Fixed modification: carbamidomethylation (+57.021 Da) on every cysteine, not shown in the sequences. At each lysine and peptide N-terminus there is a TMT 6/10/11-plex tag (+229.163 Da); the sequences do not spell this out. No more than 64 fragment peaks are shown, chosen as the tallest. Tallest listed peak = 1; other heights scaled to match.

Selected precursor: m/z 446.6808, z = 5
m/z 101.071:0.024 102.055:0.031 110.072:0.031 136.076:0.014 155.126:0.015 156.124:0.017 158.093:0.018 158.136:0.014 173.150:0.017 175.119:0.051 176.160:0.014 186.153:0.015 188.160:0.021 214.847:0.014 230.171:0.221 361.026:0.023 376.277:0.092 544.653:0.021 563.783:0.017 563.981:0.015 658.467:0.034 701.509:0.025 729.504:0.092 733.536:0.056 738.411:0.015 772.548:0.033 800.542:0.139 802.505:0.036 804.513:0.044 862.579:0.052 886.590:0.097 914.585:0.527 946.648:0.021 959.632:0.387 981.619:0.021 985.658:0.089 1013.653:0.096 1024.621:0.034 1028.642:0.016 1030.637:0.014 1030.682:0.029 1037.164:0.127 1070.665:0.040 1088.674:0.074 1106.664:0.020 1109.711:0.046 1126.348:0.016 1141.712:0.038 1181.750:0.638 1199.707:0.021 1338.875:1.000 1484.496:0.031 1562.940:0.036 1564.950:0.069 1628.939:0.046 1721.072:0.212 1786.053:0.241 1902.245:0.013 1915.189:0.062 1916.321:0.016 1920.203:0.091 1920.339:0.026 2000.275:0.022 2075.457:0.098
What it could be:
1. AKAANVQEPEKK, probability 0.99
Elemental formula: C88[13C]16H177N21[15N]4O27
Calculated monoisotopic mass: 2228.3664 Da
Error: +0.5 ppm
Taxon: Homo sapiens
Peaks accounted for: 101.07 (Imm-Q), 102.06 (Imm-E), 230.17 (cleaved tag), 376.28 (y1), 658.47 (b2), 701.51 (a3), 729.50 (b3), 733.54 (y2), 772.55 (a4), 800.54 (b4), 862.58 (y3), 886.59 (a5), 914.59 (b5), 959.63 (y4), 985.66 (a6), 1013.65 (b6), 1070.67 (y5-H2O), 1088.67 (y5), 1141.71 (b7), 1199.71 (y6-NH3)

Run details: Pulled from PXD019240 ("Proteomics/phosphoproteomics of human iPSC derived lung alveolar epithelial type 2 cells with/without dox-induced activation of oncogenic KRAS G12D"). This sample is of Homo sapiens origin. Sample details: strain: iPSC line with NKX2-1 GFP and SFTPC tdTomato reporters; material: iPSC-derived alveolar epithelial type 2 cells; genotype: doxycycline-inducible KRAS G12D in AAVS1; extract: whole proteome; tmt mix: doxycycline vs vehicle. The digestion used trypsin. The instrument in this experiment was Q Exactive HF-X. Processing: isotope clusters collapsed and converted to charge 1; other peaks left as measured.